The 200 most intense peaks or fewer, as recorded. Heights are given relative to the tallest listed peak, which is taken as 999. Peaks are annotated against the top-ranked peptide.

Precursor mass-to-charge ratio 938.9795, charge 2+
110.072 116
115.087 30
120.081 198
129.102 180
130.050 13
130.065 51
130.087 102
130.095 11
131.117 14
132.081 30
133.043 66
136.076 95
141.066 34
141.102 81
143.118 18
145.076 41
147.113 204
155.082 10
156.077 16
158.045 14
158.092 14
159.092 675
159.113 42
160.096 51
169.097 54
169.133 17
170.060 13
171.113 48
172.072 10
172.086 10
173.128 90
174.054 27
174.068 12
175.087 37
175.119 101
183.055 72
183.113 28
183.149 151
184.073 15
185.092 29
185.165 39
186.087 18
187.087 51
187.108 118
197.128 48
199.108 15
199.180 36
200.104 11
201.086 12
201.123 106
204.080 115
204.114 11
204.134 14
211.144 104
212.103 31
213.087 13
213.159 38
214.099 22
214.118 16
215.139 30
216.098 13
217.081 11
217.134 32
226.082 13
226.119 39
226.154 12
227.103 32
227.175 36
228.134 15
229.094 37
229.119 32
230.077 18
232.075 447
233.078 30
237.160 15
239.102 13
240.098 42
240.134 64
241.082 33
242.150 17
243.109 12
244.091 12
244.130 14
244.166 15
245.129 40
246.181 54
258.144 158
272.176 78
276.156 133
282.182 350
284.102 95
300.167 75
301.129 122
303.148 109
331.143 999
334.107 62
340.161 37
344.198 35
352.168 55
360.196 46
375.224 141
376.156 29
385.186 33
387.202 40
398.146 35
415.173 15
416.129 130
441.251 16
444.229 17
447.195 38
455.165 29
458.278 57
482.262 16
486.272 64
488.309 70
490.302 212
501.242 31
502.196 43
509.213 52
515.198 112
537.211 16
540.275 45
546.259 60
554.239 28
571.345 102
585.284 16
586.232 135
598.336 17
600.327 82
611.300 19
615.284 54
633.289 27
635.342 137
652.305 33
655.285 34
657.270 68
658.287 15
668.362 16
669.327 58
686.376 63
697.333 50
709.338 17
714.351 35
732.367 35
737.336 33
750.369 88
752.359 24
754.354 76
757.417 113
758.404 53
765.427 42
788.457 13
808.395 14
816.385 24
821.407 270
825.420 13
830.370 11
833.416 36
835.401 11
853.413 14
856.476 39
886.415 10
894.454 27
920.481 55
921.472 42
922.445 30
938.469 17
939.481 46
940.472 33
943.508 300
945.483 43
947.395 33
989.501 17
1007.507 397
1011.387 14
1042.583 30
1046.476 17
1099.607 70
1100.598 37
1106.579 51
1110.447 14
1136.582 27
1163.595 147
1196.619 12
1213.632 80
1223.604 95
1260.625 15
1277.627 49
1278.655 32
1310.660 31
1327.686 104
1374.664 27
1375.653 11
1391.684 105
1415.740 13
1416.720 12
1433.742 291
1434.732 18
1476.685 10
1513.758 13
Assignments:
147.113,y1
276.156,y2
375.224,y3
488.309,y4
635.342,y5
750.369,y6
821.407,y7
920.481,y8
1007.507,y9
1106.579,y10
1163.595,y11
1277.627,y12
1391.684,y13
187.108,b2
486.272,b4
714.351,b6
129.102,y1-H2O
130.087,y1-NH3
258.144,y2-H2O
571.345,y5-CH4SO
686.376,y6-CH4SO
732.367,y6-H2O
856.476,y8-CH4SO
943.508,y9-CH4SO
989.501,y9-H2O
1042.583,y10-CH4SO
1260.625,y12-NH3
1327.686,y13-CH4SO
1374.664,y13-NH3
1513.758,y14-CH4SO
169.097,b2-H2O
282.182,b3-H2O
697.333,b6-NH3
754.354,b7-NH3
853.413,b8-NH3
159.113,a2
458.278,a4
226.119,internal GVS-H2O
244.130,internal GVS
334.107,internal ADM[+15.9949]
360.196,internal M[+15.9949]LV
376.156,internal DM[+15.9949]L
385.186,internal NNGV
387.202,internal SLW
415.173,internal WNN
159.092,imm. W
160.096,imm. W iso1
Proposed sequence: VSLWNNGVSVADM[+15.9949]LVEK
Confidence in the match: 99%
Mods: oxidation on M13 | Molecular formula: C82H133N21O27S | Monoisotopic mass: 1875.9400 Da | Error: +2.3 ppm | Intensity explained: 39% | Cleavages seen: 14 of 16 | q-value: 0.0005

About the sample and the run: Organisms in this study: Spodoptera frugiperda and Trichoplusia ni. Proteins were cut into peptides with trypsin. Where isotope peaks gave a fragment's charge, it was converted to its singly charged m/z.